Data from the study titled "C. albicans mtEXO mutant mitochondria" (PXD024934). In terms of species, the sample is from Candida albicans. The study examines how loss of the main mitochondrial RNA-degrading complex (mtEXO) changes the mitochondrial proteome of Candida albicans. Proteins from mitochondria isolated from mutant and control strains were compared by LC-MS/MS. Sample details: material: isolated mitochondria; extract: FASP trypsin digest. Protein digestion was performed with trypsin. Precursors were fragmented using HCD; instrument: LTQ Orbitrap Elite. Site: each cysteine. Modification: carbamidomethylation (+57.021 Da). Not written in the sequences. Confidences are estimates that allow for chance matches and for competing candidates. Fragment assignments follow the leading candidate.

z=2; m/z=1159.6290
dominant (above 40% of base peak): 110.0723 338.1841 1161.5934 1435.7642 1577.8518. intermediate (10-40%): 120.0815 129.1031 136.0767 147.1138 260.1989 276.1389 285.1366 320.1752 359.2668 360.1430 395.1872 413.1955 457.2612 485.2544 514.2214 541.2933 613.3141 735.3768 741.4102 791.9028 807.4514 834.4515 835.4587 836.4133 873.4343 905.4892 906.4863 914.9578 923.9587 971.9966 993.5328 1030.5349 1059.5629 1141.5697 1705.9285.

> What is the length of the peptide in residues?
Residue count: 20.

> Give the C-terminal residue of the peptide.
K, that is, lysine.

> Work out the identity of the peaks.
147.1138 y1+; 260.1989 y2+; 359.2668 y3+; 1577.8518 y14+; 1059.5629 y18++; 338.1841 b3+; 485.2544 b4+; 613.3141 b5+; 741.4102 b6+; 791.9028 b14++; 873.4343 b15++; 923.9587 b16++; 129.1031 y1-H2O+; 320.1752 b3-H2O+; 914.9578 b16-H2O++; 971.9966 b17-NH3++; 457.2612 a4+; 285.1366 internal HF; 413.1955 internal HFQ; 514.2214 internal PSAEE; 541.2933 internal HFQK; 110.0723 immonium H; 120.0815 immonium F; 136.0767 immonium Y

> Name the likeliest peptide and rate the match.
TVHFQKPSAEEITNYTLVLK
Confidence in the match: 99%

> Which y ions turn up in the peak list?
y1, y2, y3, y14 and y18.

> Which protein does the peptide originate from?
Xaa-Pro aminopeptidase (CAALFM_C200360CA, A0A1D8PG26), residues 509 to 528.

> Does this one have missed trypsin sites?
Missed sites: 0.

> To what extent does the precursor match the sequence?
The error is +5.0 ppm relative to the theoretical m/z of 1159.6232.